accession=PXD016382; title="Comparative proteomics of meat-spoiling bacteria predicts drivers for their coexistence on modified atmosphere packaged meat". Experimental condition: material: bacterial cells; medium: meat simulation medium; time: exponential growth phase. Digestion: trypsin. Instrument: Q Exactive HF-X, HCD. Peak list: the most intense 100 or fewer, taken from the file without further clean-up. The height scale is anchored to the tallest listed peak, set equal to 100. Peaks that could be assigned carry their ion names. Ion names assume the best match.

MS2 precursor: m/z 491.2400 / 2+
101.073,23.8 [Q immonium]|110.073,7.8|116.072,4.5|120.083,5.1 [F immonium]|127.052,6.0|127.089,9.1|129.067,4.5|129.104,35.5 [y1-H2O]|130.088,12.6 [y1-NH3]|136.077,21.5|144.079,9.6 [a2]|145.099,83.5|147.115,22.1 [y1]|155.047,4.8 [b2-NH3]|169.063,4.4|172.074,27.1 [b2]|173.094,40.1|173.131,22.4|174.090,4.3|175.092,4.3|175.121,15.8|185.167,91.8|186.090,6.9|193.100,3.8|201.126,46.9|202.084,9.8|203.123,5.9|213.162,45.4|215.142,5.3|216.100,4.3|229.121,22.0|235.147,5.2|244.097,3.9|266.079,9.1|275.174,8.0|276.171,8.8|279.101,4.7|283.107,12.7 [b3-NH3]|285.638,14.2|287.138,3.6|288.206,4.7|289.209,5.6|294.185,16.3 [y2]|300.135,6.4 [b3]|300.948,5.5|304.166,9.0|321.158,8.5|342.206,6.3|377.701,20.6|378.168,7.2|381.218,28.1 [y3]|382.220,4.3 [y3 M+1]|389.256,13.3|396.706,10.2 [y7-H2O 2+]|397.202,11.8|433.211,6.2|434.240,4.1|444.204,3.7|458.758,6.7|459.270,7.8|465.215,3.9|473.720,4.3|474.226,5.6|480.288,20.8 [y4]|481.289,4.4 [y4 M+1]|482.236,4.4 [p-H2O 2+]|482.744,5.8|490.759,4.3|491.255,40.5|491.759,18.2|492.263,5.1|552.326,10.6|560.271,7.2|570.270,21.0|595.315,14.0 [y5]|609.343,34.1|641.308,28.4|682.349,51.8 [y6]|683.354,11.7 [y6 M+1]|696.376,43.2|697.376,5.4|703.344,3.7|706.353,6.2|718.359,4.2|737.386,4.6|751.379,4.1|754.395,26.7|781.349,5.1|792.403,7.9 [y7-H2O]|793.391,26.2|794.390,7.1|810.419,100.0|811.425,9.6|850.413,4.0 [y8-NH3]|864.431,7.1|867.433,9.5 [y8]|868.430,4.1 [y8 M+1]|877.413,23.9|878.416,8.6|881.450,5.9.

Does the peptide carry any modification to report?
No modification to report.

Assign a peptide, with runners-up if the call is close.
NGQSDVSFK
Assignment confidence: 99%
Not ruled out: none close

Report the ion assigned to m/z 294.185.
m/z 294.185 is y2: the last 2 residues (FK), charge 1+.

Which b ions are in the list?
b2 and b3.

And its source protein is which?
Peptide methionine sulfoxide reductase MsrA (msrA, A0AB35G0R9, Leuconostoc gelidum), residues 34 to 42.

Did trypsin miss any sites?
There are none.